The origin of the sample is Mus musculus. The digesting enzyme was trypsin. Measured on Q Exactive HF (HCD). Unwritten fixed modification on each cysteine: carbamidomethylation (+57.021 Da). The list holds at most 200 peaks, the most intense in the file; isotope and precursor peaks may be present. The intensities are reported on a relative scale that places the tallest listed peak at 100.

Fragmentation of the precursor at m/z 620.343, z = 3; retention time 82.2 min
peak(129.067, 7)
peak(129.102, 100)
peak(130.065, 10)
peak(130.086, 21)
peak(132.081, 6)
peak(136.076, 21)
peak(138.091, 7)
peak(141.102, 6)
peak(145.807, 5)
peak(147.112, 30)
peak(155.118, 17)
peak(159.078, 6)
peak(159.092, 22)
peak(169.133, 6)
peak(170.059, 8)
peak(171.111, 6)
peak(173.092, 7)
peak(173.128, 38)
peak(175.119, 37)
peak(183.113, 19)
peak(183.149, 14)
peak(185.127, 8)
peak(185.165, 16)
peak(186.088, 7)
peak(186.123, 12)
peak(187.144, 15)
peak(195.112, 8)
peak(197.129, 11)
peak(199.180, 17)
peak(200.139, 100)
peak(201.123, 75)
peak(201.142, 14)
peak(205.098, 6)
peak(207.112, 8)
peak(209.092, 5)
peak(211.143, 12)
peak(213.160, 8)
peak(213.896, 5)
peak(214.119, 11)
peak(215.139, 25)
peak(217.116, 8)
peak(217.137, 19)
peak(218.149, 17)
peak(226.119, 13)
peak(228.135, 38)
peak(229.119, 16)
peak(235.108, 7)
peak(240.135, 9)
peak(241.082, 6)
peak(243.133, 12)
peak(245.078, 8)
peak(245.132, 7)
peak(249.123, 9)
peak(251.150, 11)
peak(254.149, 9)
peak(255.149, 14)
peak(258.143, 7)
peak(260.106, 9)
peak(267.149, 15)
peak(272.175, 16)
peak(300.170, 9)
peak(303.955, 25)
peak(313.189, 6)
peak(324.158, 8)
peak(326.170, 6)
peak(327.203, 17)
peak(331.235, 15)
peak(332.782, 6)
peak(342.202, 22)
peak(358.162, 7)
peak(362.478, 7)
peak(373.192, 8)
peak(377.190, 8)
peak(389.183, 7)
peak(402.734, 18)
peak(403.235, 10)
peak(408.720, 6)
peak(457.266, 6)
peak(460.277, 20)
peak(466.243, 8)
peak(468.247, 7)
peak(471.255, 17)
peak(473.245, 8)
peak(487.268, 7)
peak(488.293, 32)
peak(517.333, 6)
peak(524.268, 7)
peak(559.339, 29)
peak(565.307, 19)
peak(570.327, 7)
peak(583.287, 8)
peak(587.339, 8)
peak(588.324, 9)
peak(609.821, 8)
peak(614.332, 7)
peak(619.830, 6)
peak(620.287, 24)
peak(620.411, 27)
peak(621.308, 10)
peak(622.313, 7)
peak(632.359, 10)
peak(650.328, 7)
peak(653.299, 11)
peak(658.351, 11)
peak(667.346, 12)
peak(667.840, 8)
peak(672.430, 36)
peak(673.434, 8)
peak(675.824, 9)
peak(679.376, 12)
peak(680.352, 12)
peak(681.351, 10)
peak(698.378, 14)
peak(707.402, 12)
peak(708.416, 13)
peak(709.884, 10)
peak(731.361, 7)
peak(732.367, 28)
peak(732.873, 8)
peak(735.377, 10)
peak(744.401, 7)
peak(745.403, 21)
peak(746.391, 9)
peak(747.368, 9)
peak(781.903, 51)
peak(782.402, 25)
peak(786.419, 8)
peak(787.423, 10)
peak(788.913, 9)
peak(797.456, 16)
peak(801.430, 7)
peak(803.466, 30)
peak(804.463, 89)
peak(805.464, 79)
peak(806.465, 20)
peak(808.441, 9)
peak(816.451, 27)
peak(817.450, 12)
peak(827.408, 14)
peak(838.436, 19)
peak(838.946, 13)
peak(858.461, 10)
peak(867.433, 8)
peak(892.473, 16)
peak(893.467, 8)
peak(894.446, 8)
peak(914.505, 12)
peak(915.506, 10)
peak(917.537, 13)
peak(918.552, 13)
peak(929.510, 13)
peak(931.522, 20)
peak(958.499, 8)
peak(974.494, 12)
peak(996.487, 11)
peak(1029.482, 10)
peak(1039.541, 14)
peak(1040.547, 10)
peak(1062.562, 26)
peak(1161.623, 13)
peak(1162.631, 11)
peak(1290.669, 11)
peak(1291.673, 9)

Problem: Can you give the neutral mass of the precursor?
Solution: (m/z − 1.00728) × 3 = 1858.007 Da.

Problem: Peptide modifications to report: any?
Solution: No modifications to list.

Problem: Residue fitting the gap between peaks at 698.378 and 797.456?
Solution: They sit 99.078 apart, and that matches valine (V) (residue mass 99.068).

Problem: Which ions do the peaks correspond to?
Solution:
* 129.102 = y1-H2O
* 130.086 = y1-NH3
* 147.112 = y1
* 200.139 = a2
* 201.123 = y2-NH3
* 201.142 = a2 isotope
* 218.149 = y2
* 228.135 = b2
* 327.203 = b3
* 331.235 = y3
* 342.202 = int(LVE)
* 373.192 = int(QML)
* 457.266 = y8-H2O^2+
* 460.277 = y4
* 471.255 = int(VNKE)
* 559.339 = y5
* 614.332 = precursor-H2O^3+
* 672.430 = y6
* 673.434 = y6 isotope
* 698.378 = b6
* 709.884 = y12^2+
* 797.456 = b7
* 803.466 = y7
* 816.451 = y14^2+
* 914.505 = y8-NH3
* 915.506 = y8-NH3 isotope
* 931.522 = y8
* 1039.541 = b9-NH3
* 1040.547 = b9-NH3 isotope
* 1062.562 = y9
* 1161.623 = y10
* 1162.631 = y10 isotope
* 1290.669 = y11
* 1291.673 = y11 isotope

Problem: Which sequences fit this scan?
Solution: NLVNKEVMQMLVELAK
Assignment confidence: firm

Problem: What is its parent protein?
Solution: Glucose-6-phosphate isomerase (Gpi, P06745), residues 58 to 73 (shared; other genes: 1).